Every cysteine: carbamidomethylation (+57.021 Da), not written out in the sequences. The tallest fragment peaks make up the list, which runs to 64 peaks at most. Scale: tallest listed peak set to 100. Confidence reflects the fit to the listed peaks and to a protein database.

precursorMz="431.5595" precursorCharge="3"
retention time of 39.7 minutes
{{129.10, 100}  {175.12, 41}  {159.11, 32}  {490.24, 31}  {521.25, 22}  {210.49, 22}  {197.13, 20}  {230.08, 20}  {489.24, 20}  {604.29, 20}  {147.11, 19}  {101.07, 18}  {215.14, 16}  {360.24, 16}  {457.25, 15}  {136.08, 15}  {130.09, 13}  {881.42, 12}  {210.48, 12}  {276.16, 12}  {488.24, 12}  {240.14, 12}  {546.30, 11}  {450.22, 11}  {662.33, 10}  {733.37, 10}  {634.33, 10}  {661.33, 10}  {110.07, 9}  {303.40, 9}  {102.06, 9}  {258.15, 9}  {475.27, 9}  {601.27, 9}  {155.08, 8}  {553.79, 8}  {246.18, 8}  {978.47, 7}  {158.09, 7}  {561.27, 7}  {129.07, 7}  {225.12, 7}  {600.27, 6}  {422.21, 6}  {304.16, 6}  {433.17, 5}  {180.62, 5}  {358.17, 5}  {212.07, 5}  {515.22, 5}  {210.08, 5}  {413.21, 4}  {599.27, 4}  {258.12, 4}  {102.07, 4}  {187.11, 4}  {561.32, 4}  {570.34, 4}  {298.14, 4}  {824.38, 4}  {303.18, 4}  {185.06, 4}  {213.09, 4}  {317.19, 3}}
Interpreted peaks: 175.12 y1, 360.24 y3, 180.62 y3++, 475.27 y4, 546.30 y5, 661.33 y6, 824.38 y7, 881.42 y8, 978.47 y9, 553.79 y10++, 187.11 b2, 158.09 y1-NH3, 457.25 y4-H2O, 159.11 a2, 433.17 internal PGYD, 136.08 immonium Y
Rank 1: SVKPGYDADGKR
P(correct): 0.99
Error: +3.6 ppm; Intensity explained: 26%; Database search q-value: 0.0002; Source protein: NADPH:adrenodoxin oxidoreductase, mitochondrial (dare, Q9V3T9); Location: 415-426

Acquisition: organism=Drosophila melanogaster. Protein digestion was performed with trypsin. The technique used to fragment the peptides was HCD.